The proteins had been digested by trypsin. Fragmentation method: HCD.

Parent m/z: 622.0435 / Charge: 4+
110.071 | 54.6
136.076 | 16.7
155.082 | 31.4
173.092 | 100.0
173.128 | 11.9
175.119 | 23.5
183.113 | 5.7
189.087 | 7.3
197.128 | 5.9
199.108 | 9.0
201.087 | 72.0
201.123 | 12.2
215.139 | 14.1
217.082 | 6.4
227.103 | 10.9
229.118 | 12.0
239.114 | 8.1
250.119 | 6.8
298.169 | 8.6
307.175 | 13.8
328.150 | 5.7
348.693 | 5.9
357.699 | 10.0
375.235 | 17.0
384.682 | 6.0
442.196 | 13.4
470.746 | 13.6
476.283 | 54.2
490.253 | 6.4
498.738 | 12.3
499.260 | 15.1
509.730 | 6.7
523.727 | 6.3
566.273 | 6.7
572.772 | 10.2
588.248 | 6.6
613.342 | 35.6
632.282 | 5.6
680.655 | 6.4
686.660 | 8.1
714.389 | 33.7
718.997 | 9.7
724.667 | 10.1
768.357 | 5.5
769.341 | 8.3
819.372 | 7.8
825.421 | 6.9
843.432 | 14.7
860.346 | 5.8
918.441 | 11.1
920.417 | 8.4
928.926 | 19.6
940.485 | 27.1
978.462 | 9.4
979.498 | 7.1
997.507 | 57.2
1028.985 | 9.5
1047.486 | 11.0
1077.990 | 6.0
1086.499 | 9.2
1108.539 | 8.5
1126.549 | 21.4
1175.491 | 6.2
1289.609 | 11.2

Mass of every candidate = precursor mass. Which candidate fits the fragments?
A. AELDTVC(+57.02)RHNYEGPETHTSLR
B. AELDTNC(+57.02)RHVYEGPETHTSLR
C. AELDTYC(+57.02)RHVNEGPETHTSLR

A. Matches (b and y ions) = 21 for A, 19 for B and 18 for C.

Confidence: very high
Labelled peaks: [(175.119, "y1"), (375.235, "y3"), (476.283, "y4"), (613.342, "y5"), (307.175, "y5++"), (714.389, "y6"), (357.699, "y6++"), (843.432, "y7"), (940.485, "y8"), (470.746, "y8++"), (997.507, "y9"), (499.260, "y9++"), (1126.549, "y10"), (1289.609, "y11"), (566.273, "y14+++"), (928.926, "y15++"), (978.462, "y16++"), (1028.985, "y17++"), (1086.499, "y18++"), (724.667, "y18+++"), (201.087, "b2"), (298.169, "y5-H2O++"), (348.693, "y6-H2O++"), (825.421, "y7-H2O"), (979.498, "y9-H2O"), (490.253, "y9-H2O++"), (1108.539, "y10-H2O"), (920.417, "y15-NH3++"), (1077.990, "y18-NH3++"), (173.092, "a2"), (155.082, "internal GP"), (173.128, "internal TV-CO"), (183.113, "internal TV-H2O"), (189.087, "internal TS"), (199.108, "internal PE-CO"), (201.123, "internal TV"), (217.082, "internal DT"), (227.103, "internal PE"), (229.118, "internal LD"), (239.114, "internal TH"), (328.150, "internal PET"), (110.071, "Imm-H"), (136.076, "Imm-Y")]